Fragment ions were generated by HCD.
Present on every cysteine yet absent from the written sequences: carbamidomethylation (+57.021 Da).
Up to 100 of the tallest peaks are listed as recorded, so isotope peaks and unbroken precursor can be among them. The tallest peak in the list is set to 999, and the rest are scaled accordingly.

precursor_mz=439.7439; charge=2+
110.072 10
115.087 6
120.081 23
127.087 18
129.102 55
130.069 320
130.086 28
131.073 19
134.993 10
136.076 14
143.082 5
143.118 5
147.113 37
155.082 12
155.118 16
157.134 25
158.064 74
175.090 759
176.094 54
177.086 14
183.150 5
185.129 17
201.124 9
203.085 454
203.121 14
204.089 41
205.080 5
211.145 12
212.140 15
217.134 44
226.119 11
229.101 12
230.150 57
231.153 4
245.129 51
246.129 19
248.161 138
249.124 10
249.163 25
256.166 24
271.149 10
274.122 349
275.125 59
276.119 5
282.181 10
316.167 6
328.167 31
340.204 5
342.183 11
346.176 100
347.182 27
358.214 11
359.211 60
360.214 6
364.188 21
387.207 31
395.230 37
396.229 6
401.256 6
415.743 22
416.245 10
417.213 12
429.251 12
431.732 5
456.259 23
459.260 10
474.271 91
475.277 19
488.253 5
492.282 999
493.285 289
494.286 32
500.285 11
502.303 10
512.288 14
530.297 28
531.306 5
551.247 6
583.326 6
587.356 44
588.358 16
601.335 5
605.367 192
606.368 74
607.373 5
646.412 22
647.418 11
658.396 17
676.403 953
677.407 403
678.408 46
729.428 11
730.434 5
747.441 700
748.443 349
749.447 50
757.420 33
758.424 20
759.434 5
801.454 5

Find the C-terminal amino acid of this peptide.
K, lysine.

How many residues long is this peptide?
Number of residues: 8.

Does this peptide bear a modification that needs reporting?
No reportable modification.

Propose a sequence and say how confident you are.
MAALPFTK
How sure: 0.99
Also possible: none close

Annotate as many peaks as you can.
AA-CO internal: 115.087
imm. F: 120.081
y1-H2O+: 129.102
y1-NH3+: 130.086
AA internal: 143.082
y1+: 147.113
AL-CO internal: 157.134
a2+: 175.090
a2+ 13C: 176.094
LP-CO internal: 183.150
AL internal: 185.129
b2+: 203.085
b2+ 13C: 204.089
LP internal: 211.145
PF-CO internal: 217.134
y2-H2O+: 230.150
y2-H2O+ 13C: 231.153
PF internal: 245.129
a3+: 246.129
y2+: 248.161
FT internal: 249.124
y2+ 13C: 249.163
AAL internal: 256.166
b3+: 274.122
b3+ 13C: 275.125
ALP internal: 282.181
PFT-H2O internal: 328.167
PFT internal: 346.176
PFT internal 13C: 347.182
LPF internal: 358.214
a4+: 359.211
a4+ 13C: 360.214
b4+: 387.207
y3+: 395.230
y3+ 13C: 396.229
ALPF internal: 429.251
LPFT internal: 459.260
y4-H2O+: 474.271
y4-H2O+ 13C: 475.277
y4+: 492.282
y4+ 13C: 493.285
y4+ 13C2: 494.286
y5-H2O+: 587.356
y5-H2O+ 13C: 588.358
y5+: 605.367
y5+ 13C: 606.368
y5+ 13C2: 607.373
y6-H2O+: 658.396
y6+: 676.403
y6+ 13C: 677.407
y6+ 13C2: 678.408
y7-H2O+: 729.428
y7-H2O+ 13C: 730.434
y7+: 747.441
y7+ 13C: 748.443
y7+ 13C2: 749.447

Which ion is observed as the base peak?
That's y4+ at m/z 492.282, in other words the last 4 residues (PFTK), charge 1+.

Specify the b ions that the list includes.
b2, b3 and b4.

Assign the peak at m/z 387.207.
m/z: 387.207 | Ion: b4+ | Description: the first 4 residues (MAAL), charge 1+

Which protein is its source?
Protein GPR107 (GPR107, Q5VW38), residues 298 to 305.